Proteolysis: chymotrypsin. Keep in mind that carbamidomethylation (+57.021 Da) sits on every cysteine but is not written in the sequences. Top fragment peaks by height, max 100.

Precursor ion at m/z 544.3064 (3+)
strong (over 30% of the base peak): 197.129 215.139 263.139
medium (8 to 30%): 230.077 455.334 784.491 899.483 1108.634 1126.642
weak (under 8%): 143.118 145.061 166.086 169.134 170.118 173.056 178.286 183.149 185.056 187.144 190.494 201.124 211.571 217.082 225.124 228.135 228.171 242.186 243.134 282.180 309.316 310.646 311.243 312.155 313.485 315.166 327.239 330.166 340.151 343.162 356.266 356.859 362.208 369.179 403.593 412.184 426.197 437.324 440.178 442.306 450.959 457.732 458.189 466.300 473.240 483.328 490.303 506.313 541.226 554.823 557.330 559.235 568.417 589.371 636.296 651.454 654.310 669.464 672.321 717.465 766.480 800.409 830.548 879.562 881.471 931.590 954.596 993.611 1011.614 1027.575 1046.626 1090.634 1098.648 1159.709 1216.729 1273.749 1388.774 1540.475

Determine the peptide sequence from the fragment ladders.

The precursor's neutral mass is 1629.897 Da, given m/z 544.3064 and charge 3+.

From the C-terminus, the y series, with water plus one proton (19.018) as its origin:
y1 166.086: +147.068 = F
y2 263.139: +97.053 = P
y3 362.208: +99.069 = V
y4 490.303: +128.095 = K
y5 589.371: +99.068 = V
y6 717.465: +128.094 = K
y7 830.548: +113.083 = L/I
y8 931.590: +101.042 = T
y9 1046.626: +115.036 = D
y10 1159.709: +113.083 = L/I
y11 1216.729: +57.020 = G
y12 1273.749: +57.020 = G
y13 1388.774: +115.025 = D
Interval from the last y ion to the full peptide (MH+): 242.13 = a mass that would fit E + L/I, or K + N

So far the sequence reads <242.13>DGGLDTLKVKVPF, with masses in place of the unread parts. I and L are not distinguished.

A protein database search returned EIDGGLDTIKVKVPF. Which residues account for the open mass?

242.13 = EI (calculated 242.127)
Whole peptide: calculated 1629.898 Da, measured 1629.897.

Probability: 99%
Interpreted peaks: 263.139 y2, 197.129 internal VP, 215.139 a2, 455.334 internal KVKV, 230.077 internal DGG, 225.124 b2-H2O, 1046.626 y9, 1273.749 y12, 145.061 internal DG-CO, 1159.709 y10, 173.056 internal DG, 356.266 internal KVK, 362.208 y3, 1388.774 y13, 327.239 internal VKV, 343.162 internal IDGG, 166.086 y1, 490.303 y4, 466.300 y8++, 228.171 internal KV, 1216.729 y11, 340.151 b3-H2O, 330.166 a3, 717.465 y6, 830.548 y7, 228.135 internal GGL, 169.134 internal VP-CO, 589.371 y5, 242.186 internal IK, 931.590 y8, 217.082 internal DT, 442.306 internal TIKV, 243.134 b2